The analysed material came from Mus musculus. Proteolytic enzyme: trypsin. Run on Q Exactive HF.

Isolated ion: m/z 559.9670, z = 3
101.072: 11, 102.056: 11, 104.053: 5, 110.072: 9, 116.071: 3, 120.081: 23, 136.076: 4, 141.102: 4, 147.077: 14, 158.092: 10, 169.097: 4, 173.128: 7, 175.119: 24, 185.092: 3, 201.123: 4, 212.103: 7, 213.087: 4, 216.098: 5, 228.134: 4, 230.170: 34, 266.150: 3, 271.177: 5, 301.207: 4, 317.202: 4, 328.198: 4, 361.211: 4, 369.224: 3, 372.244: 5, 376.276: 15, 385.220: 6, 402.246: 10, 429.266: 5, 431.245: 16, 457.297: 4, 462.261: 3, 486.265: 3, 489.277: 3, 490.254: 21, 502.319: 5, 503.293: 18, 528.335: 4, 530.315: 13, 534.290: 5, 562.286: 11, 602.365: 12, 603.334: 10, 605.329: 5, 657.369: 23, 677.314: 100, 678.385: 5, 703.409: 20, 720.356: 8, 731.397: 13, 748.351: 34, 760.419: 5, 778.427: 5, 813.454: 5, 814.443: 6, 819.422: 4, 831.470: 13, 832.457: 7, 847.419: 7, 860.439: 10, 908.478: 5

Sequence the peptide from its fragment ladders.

Precursor at m/z 559.9670 and 3+, hence neutral mass 1676.879 Da.

y fragments, read from the C-terminus, starting with one water and one proton (19.018):
y1 175.119: +156.101 = R
y? 402.246: +227.127 = a gap that may be A + R, or L/I + N, or Q + V (this step gives no order)
y? 503.293: +101.047 = T
y? 602.365: +99.072 = V
y? 703.409: +101.044 = T
y? 831.470: +128.061 = Q
MH+ minus the last y ion: 846.42 = a gap that this step does not resolve

b ladder as read from the N-terminus, with a proton (1.007) as the base:
b1 317.202: +316.195 = S with the terminal +229.16
b? 431.245: +114.043 = perhaps N, or G + G
b? 562.286: +131.041 = M
b? 677.314: +115.028 = D
b? 748.351: +71.037 = A
b? 847.419: +99.068 = V

Reading, N- to C-terminus: [+229.1629]-S<114.043>MDAVQTVT<227.127>R (unresolved stretches are given as masses).

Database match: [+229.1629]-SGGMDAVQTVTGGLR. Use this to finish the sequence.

114.043: GG, 114.043 by calculation
227.127: GGL, 227.127 by calculation
Total: 1676.872 Da calculated, 1676.879 Da from the precursor.

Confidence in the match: near certain, 99%
Fragment matches: 175.12 y1+, 402.25 y4+, 503.29 y5+, 602.37 y6+, 703.41 y7+, 831.47 y8+, 317.20 b1+, 431.25 b3+, 562.29 b4+, 677.31 b5+, 748.35 b6+, 847.42 b7+, 158.09 y1-NH3+, 271.18 y2-NH3+, 328.20 y3-NH3+, 385.22 y4-NH3+, 486.27 y5-NH3+, 813.45 y8-H2O+, 814.44 y8-NH3+, 534.29 a4+, 720.36 a6+, 819.42 a7+, 173.13 int TV-CO, 201.12 int TV, 216.10 int TGG, 228.13 int VQ, 101.07 imm(Q), 104.05 imm(M), 230.17 intact tag